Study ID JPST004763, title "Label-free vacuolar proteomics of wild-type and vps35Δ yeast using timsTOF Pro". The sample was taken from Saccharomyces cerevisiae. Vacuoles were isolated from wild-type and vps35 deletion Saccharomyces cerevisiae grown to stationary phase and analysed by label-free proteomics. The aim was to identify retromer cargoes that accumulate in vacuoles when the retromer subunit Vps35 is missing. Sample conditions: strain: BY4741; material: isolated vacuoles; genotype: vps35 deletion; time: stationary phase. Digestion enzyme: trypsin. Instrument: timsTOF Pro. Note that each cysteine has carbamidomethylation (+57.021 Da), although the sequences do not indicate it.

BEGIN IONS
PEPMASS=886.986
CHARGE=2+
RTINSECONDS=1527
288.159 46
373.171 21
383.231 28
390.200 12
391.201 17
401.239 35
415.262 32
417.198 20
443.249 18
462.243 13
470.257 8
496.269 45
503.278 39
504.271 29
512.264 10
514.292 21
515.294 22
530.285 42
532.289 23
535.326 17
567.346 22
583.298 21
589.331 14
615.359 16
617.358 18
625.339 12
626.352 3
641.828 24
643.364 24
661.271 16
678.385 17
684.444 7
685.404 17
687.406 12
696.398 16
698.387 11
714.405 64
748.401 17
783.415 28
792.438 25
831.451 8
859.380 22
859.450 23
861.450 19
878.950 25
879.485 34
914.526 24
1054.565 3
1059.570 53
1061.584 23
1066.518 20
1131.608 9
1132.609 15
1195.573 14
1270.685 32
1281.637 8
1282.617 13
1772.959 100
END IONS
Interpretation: SISIELASLNELLQDK (very strong, 99%)
Formula: C77H133N19O28; Theoretical neutral mass: 1771.9567 Da; Matched intensity: 46%; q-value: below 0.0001; From protein: Oxysterol-binding protein homolog 1 (SWH1, P35845); Taxon: Saccharomyces cerevisiae; Precursor neutral mass: 1771.957 Da
Peak annotations:
| m/z | ion |
|---|---|
| 288.159 | b3 |
| 373.171 | y3-NH3 |
| 383.231 | b4-H2O |
| 390.200 | y3 |
| 401.239 | b4 |
| 443.249 | internal ISIE |
| 503.278 | y4 |
| 512.264 | b5-H2O |
| 530.285 | b5 |
| 643.364 | b6 |
| 696.398 | b7-H2O |
| 714.405 | b7 |
| 783.415 | b8-H2O |
| 859.450 | y7 |
| 914.526 | b9 |
| 1059.570 | y9 |
| 1270.685 | b12 |
| 1772.959 | precursor |